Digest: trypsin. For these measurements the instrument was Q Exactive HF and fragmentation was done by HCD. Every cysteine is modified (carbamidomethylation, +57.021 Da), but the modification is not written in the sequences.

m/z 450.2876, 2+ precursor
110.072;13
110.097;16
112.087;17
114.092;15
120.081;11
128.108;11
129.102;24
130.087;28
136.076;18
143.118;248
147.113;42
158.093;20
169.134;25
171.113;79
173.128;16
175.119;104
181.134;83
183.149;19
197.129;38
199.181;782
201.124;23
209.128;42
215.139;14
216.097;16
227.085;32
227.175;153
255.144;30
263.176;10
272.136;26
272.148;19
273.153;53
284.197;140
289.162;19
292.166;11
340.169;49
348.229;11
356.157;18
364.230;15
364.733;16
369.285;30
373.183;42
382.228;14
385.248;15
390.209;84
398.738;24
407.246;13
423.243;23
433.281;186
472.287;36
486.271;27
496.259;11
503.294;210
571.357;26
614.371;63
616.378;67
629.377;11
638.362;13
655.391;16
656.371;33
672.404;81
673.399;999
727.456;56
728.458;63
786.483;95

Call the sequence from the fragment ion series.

Neutral precursor mass: 898.561 Da, from m/z 450.2876 at charge 2+.

y series, C-terminal residue first, counted from water plus a proton (19.018):
y1 175.119: +156.101 = R
y2 289.162: +114.043 = N
y3 390.209: +101.047 = T
y4 503.294: +113.085 = L/I
y5 616.378: +113.084 = L/I
y6 673.399: +57.021 = G
y7 786.483: +113.084 = L/I
Remaining mass between the last y ion and MH+: 113.08 = L/I

b ions: N-terminus first, starting mass one proton (1.007):
b2 227.175: +226.168 = possibly L/I + L/I
b3 284.197: +57.022 = G

It matches LIGIITNR, which is 898.560 Da by calculation. The mass differences alone cannot distinguish L from I.

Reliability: secure, 99%
Annotated peaks: imm. R-NH3 at 112.087, int IG-CO at 143.118, y1-NH3 at 158.093, int IG at 171.113, y1 at 175.119, int IT-H2O at 197.129, a2 at 199.181, int IT at 215.139, int TN at 216.097, b2 at 227.175, y2-NH3 at 272.136, b3 at 284.197, y2 at 289.162, y3-NH3 at 373.183, int GIIT at 385.248, y3 at 390.209, y4-NH3 at 486.271, y4 at 503.294, y5 at 616.378, y6-H2O at 655.391, y6-NH3 at 656.371, y6 at 673.399, y7 at 786.483